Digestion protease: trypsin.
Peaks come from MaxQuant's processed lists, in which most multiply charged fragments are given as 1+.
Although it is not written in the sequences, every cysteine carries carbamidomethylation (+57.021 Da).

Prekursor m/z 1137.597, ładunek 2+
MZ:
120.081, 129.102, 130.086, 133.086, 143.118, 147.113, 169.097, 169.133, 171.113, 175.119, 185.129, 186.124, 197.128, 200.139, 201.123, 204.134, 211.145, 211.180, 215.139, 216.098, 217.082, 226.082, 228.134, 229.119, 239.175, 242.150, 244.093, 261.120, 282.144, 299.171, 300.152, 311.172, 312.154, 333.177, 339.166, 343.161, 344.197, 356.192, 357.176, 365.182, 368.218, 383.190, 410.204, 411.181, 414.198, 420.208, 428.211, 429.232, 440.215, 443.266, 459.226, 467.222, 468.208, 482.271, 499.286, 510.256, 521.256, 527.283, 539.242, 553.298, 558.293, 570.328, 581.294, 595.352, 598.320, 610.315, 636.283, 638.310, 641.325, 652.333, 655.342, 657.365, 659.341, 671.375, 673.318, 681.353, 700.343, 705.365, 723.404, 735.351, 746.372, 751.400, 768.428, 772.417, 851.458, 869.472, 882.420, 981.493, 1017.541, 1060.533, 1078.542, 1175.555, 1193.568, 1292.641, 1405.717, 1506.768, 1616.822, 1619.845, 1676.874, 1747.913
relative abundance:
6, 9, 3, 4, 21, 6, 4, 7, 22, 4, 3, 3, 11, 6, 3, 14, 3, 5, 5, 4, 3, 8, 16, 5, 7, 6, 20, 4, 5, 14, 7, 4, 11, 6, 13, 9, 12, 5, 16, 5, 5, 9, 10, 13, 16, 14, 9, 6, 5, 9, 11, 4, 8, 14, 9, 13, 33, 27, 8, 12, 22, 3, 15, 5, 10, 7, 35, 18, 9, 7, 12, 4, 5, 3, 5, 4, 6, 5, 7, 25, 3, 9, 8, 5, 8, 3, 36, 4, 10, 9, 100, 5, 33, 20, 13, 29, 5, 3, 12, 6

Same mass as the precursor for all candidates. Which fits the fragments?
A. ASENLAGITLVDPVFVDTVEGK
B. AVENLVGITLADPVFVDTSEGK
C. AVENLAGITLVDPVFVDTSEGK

Option C.

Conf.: secure
Annotated peaks: 1078.542 -> y(10), 882.420 -> y(8), 636.283 -> y(6), 1193.568 -> y(11), 521.256 -> y(5), 1506.768 -> y(14), 527.283 -> b(5), 735.351 -> y(7), 558.293 -> int. PVFVD, 171.113 -> b(2), 143.118 -> a(2), 244.093 -> int. EN, 1292.641 -> y(12), 638.310 -> b(7)-NH3, 228.134 -> int. NL, 357.176 -> int. ENL, 414.198 -> b(4), 581.294 -> b(6)-NH3, 204.134 -> y(2), 420.208 -> y(4), 299.171 -> int. NLA, 510.256 -> b(5)-NH3, 339.166 -> int. ENL-H2O, 1405.717 -> y(13), 344.197 -> int. PVF, 1676.874 -> y(16), 655.342 -> b(7), 197.128 -> int. PV, 312.154 -> int. VDP, 459.226 -> int. DPVF, 598.320 -> b(6), 428.211 -> int. ENLA, 129.102 -> y(1)-H2O, 1060.533 -> y(10)-H2O, 343.161 -> int. VEN, 751.400 -> b(8)-NH3, 443.266 -> int. PVFV, 499.286 -> a(5), 768.428 -> b(8), 851.458 -> b(9)-H2O, 226.082 -> int. EN-H2O, 300.152 -> b(3), 169.133 -> int. PV-CO, 333.177 -> y(3), 120.081 -> immonium F, 242.150 -> int. LAG, 1747.913 -> y(17), 147.113 -> y(1), 200.139 -> int. NL-CO, 429.232 -> int. TLVD, 215.139 -> int. IT, 356.192 -> int. NLAG, 1175.555 -> y(11)-H2O, 282.144 -> b(3)-H2O, 229.119 -> int. VE, 659.341 -> int. PVFVDT, 216.098 -> int. EN-CO, 981.493 -> y(9), 570.328 -> a(6), 185.129 -> int. LA, 1619.845 -> y(15), 130.086 -> y(1)-NH3, 217.082 -> int. DT, 186.124 -> y(2)-H2O, 869.472 -> b(9), 201.123 -> int. VE-CO